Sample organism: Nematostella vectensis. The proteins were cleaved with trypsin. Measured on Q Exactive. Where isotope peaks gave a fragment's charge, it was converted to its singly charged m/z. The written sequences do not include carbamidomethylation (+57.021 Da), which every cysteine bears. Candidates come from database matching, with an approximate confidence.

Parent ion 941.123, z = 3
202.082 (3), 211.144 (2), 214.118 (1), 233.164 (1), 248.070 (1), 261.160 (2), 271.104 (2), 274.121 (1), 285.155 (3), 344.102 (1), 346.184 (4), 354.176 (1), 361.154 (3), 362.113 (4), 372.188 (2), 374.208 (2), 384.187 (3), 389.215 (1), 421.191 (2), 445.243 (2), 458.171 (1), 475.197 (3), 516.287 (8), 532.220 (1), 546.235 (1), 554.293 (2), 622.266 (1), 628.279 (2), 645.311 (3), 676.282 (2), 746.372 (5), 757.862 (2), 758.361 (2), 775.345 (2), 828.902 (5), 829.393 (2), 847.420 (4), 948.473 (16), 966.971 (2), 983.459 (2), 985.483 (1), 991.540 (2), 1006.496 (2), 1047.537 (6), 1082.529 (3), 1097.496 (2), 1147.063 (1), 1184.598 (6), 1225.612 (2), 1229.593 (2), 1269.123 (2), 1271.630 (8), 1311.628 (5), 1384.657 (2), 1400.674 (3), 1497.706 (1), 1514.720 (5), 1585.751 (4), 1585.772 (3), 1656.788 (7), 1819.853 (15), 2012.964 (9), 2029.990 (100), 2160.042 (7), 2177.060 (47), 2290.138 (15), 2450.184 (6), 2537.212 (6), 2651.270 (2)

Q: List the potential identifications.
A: AVNSCLFPLYAANESHVTTTEGIGNR (0.99)

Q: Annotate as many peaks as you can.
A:
int NS 202.082
int PL 211.144
int VN 214.118
int LF-CO 233.164
int SC 248.070
int LF 261.160
int CL 274.121
b3 285.155
int NSC-H2O 344.102
y3 346.184
b4-H2O 354.176
int SCL 361.154
int NSC 362.113
b4 372.188
int PLY 374.208
int CLF 421.191
int PLYA 445.243
int NSCL 475.197
y5 516.287
b5 532.220
b6-NH3 628.279
b6 645.311
y7 746.372
y14²⁺ 757.862
y14²⁺ isotope 758.361
b7-NH3 775.345
y16²⁺ 828.902
y8 847.420
y9 948.473
y18²⁺ 966.971
b9-NH3 985.483
y19-H2O²⁺ 1006.496
y10 1047.537
y11 1184.598
y22²⁺ 1225.612
b23-H2O²⁺ 1229.593
y23²⁺ 1269.123
y12 1271.630
y13 1400.674
y14-NH3 1497.706
y14 1514.720
y15 1585.751
y16 1656.788
y17 1819.853
y19-NH3 2012.964
y19 2029.990
b20 2177.060
y21 2290.138
y22 2450.184
y23 2537.212
y24 2651.270

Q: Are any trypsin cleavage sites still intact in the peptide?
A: No, none.

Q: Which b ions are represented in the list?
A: b3, b4, b5, b6 and b20.

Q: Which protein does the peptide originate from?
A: Xanthine dehydrogenase (NEMVEDRAFT_v1g120541, A7SJH1), residues 64 to 89.

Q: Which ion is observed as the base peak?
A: The peak at m/z 2029.990 is the ion y19, which here means the last 19 residues (PLYAANESHVTTTEGIGNR), charge 1+.